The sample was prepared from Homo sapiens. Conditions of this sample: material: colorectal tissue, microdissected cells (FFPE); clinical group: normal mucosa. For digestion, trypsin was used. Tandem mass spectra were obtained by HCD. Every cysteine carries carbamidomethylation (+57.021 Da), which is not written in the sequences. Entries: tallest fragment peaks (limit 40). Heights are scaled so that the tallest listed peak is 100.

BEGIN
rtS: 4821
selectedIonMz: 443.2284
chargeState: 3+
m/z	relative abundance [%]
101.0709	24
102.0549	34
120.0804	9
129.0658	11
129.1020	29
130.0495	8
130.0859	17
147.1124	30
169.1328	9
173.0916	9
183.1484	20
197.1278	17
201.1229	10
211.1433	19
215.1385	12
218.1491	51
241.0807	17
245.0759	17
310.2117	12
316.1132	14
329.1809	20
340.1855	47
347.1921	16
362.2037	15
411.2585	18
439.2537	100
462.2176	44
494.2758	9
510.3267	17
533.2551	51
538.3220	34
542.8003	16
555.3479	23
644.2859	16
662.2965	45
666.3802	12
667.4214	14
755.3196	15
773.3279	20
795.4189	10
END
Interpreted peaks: 439.2537 = b4; 533.2551 = y5; 218.1491 = y2; 340.1855 = PLE internal; 662.2965 = y6; 462.2176 = y4; 538.3220 = b5; 102.0549 = Imm-E; 147.1124 = y1; 129.1020 = y1-H2O; 101.0709 = Imm-Q; 773.3279 = y7-NH3; 183.1484 = PL-CO internal; 329.1809 = y3-H2O; 211.1433 = PL internal; 411.2585 = a4; 130.0859 = y1-NH3; 510.3267 = a5; 197.1278 = b2; 245.0759 = DE internal; 644.2859 = y6-H2O; 347.1921 = y3; 316.1132 = EAD internal; 666.3802 = b6; 310.2117 = b3; 201.1229 = y2-NH3; 795.4189 = b7; 169.1328 = a2
Call: VPLEVQEADEAK, probability 98%
PTMs: none; Chemical formula: C57H94N14O22; Calculated mass: 1326.6667 Da; Error: -2.5 ppm; Bonds covered: 10 of 11; Source protein: Valine--tRNA ligase (VARS1, P26640); Position in protein: 1231-1242; Precursor neutral mass: 1326.663 Da; Stretches of unproven order: V1-P2